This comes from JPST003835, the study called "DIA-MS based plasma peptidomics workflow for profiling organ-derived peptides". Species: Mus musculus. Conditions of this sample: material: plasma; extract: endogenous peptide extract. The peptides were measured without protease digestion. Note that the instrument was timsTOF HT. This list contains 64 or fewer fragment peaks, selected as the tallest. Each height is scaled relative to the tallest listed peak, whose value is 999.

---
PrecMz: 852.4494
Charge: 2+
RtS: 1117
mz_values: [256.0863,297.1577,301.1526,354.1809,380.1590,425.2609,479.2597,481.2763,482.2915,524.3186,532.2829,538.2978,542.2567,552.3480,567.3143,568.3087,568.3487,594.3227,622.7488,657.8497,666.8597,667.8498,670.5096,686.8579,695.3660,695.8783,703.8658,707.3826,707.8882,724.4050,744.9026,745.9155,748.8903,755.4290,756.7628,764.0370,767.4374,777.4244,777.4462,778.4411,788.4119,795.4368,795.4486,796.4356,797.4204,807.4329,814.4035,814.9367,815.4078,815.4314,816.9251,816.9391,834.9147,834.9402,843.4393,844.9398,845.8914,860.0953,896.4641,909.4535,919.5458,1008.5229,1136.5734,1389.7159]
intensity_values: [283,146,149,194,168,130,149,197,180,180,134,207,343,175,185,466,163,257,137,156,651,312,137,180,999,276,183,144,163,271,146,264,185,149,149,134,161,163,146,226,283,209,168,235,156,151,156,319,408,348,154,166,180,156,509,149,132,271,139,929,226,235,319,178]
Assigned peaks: b4-H2O 297.1577, y3 301.1526, b5-H2O 354.1809, internal PVGAVG 481.2763, y6 542.2567, b7 568.3087, y15-H2O 2+ 657.8497, y15 2+ 666.8597, y16-NH3 2+ 686.8579, y16 2+ 695.3660, y17 2+ 744.9026, a10 767.4374, b10-H2O 777.4244, y18 2+ 788.4119, b10 795.4368, b19 2+ 814.9367, b19 2+ M+1 815.4314, y19 2+ 816.9251, p-H2O 2+ 843.4393, y10 909.4535, y11 1008.5229, y13 1136.5734, y16 1389.7159
Peptide: AGSVGPVGAVGPRGPSGPQG
Assignment confidence: very strong, 99%
Modified residues: none
Elemental formula: C72H118N24O24
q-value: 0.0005
From protein: Collagen alpha-2(I) chain (Col1a2, Q01149)
Protein positions: 990-1009